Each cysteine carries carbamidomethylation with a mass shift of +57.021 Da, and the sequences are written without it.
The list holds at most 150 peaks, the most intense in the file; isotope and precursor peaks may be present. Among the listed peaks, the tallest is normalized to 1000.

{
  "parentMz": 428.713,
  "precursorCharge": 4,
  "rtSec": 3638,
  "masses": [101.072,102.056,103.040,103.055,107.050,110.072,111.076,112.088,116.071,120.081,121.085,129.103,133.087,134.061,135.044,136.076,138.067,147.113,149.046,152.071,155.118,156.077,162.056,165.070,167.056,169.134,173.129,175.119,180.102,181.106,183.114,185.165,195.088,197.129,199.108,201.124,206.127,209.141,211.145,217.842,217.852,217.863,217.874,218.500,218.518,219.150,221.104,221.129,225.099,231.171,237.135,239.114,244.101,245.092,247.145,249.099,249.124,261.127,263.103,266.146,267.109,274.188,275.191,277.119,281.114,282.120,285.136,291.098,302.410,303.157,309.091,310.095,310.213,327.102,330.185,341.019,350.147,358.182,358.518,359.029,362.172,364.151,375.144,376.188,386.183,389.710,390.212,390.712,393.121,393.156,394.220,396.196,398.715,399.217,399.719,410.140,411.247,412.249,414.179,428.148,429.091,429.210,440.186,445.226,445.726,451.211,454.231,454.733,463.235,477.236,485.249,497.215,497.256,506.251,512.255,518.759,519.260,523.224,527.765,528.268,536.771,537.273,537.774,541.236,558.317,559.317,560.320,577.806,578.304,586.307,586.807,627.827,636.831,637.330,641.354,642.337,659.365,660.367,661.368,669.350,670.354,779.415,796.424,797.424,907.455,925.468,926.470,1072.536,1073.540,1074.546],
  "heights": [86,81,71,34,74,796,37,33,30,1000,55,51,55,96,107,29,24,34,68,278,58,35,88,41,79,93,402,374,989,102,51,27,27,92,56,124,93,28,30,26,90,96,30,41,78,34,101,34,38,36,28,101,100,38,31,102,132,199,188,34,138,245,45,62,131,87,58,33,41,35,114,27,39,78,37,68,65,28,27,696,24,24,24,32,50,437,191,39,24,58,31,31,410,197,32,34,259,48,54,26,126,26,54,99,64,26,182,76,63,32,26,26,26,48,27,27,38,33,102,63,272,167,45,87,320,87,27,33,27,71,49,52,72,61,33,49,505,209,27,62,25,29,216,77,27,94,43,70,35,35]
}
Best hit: IM[Dioxidation]YTVFEHTFHVR 85%
Molecular formula: C79H114N20O21S
Explained intensity: 62%
Backbone bonds with an ion: 11 of 12
Protein: Glycine--tRNA ligase (GARS1, P41250)
Organism: Homo sapiens
Neutral mass: 1710.823 Da
Fragment assignments: 120.081 F immonium, 110.072 H immonium, 659.365 y5, 389.710 y6-H2O^2, 398.715 y6^2, 173.129 internal-TV-CO, 175.119 y1, 558.317 y4, 536.771 y8^2, 411.247 y3, 274.188 y2, 796.424 y6, 660.367 y5 13C, 399.217 y6^2 13C, 390.212 y6-H2O^2 13C, 454.231 y7-H2O^2, 537.273 y8^2 13C, 267.109 internal-EH, 249.124 internal-TF, 201.124 internal-TV, 249.099 internal-EH-H2O, 527.765 y8-H2O^2, 221.104 internal-HT-H2O, 239.114 internal-HT, 925.468 y7, 206.127 y3^2, 559.317 y4 13C, 541.236 b4, 102.056 E immonium, 327.102 internal-M[Dioxidation]Y, 797.424 y6 13C, 454.733 y7-H2O^2 13C, 636.831 y10^2, 586.307 y9^2, 1072.536 y8, 463.235 y7^2, 528.268 y8-H2O^2 13C, 277.119 b2, 637.330 y10^2 13C, 285.136 internal-FH, 121.085 F immonium 13C, 440.186 b3, 414.179 internal-FEH, 627.827 y10-H2O^2, 183.114 internal-TV-H2O, 386.183 internal-HTF, 586.807 y9^2 13C, 642.337 y5-NH3, 412.249 y3 13C, 537.774 y8^2 13C2, 275.191 y2 13C, 926.470 y7 13C, 390.712 y6-H2O^2 13C2, 111.076 H immonium 13C, 330.185 y5^2, 1074.546 y8 13C2, 1073.540 y8 13C, 266.146 y6^3, 410.140 internal-M[Dioxidation]YT-H2O, 221.129 internal-TF-CO, 219.150 internal-VF-CO, 523.224 b4-H2O, 112.088 R-NH3 immonium, 641.354 y5-H2O, 376.188 internal-VFE, 477.236 internal-TVFE, 399.719 y6^2 13C2, 247.145 internal-VF, 394.220 y3-NH3, 136.076 Y immonium, 209.141 internal-HV-CO, 358.182 y8^3, 237.135 internal-HV, 661.368 y5 13C2, 358.518 y8^3 13C, 907.455 y7-H2O, 560.320 y4 13C2, 428.148 internal-M[Dioxidation]YT, 485.249 internal-TFHV

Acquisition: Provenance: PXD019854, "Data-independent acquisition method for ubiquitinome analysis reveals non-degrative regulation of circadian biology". Sample species: Homo sapiens. Protein cleavage by trypsin. Instrument = Q Exactive; fragmentation = HCD.